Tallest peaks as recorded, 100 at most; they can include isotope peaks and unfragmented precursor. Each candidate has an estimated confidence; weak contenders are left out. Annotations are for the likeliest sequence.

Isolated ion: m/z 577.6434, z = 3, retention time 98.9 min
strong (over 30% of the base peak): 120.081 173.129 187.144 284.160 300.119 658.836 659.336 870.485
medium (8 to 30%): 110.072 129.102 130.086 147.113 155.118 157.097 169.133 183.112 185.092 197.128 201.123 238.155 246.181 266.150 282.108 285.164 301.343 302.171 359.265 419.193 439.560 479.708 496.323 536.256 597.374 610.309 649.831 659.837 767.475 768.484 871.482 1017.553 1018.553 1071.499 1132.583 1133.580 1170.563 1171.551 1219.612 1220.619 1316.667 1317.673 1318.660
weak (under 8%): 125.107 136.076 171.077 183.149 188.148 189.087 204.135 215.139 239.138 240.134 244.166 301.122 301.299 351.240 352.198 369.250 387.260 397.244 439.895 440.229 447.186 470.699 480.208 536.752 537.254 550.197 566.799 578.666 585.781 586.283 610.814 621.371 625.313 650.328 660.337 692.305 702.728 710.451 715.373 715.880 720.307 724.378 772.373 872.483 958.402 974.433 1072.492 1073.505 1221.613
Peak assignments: y1 = 147.113, y2 = 246.181, y3 = 359.265, y4 = 496.323, y5 = 597.374, y6 = 710.451, y7 = 767.475, y8 = 870.485, y9 = 1017.553, y10 = 1132.583, y10^2 = 566.799, y11 = 1219.612, y11^2 = 610.309, y12 = 1316.667, y12^2 = 658.836, y13^2 = 715.373, b2 = 201.123, b3 = 302.171, y1-H2O = 129.102, y1-NH3 = 130.086, y12-H2O^2 = 649.831, b2-H2O = 183.112, b3-H2O = 284.160, b4-H2O = 397.244, a2 = 173.129, PS-CO internal = 157.097, ST-H2O internal = 171.077, PS internal = 185.092, TL-CO internal = 187.144, ST internal = 189.087, TL-H2O internal = 197.128, TL internal = 215.139, PSD-H2O internal = 282.108, PSD internal = 300.119, LTH internal = 352.198, PSDF internal = 447.186, PSDFC internal = 550.197, immonium H = 110.072, immonium F = 120.081, TL-CO internal isotope = 188.148, b3-H2O isotope = 285.164, PSD internal isotope = 301.122, y11^2 isotope = 610.814, y12-H2O^2 isotope = 650.328, y12^2 isotope = 659.336, y12^2 2nd isotope = 659.837, y12^2 3rd isotope = 660.337, y13^2 isotope = 715.880, y7 isotope = 768.484, y8 isotope = 871.482, y8 2nd isotope = 872.483, y9 isotope = 1018.553, y10 isotope = 1133.580, y11 isotope = 1220.619, y11 2nd isotope = 1221.613, y12 isotope = 1317.673
Putative peptide: LSTLPSDFCGLTHLVK (firm, 99%)
Modifications: none | Matched intensity: 77% | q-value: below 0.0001 | Protein: Leucine-rich repeat-containing protein 59 (Lrrc59, Q922Q8) | Protein positions: 51-66 | Organism: Mus musculus | Residues whose order the peaks leave open: L1-S2

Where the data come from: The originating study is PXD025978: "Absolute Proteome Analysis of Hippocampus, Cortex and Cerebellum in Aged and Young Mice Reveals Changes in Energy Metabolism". organism=Mus musculus. Sample conditions: strain: C57BL/10J; extract: SDS lysate, MED FASP LysC and trypsin digest. Enzyme used for proteolysis: trypsin. The spectra come from Q Exactive HF, and fragmentation was by HCD.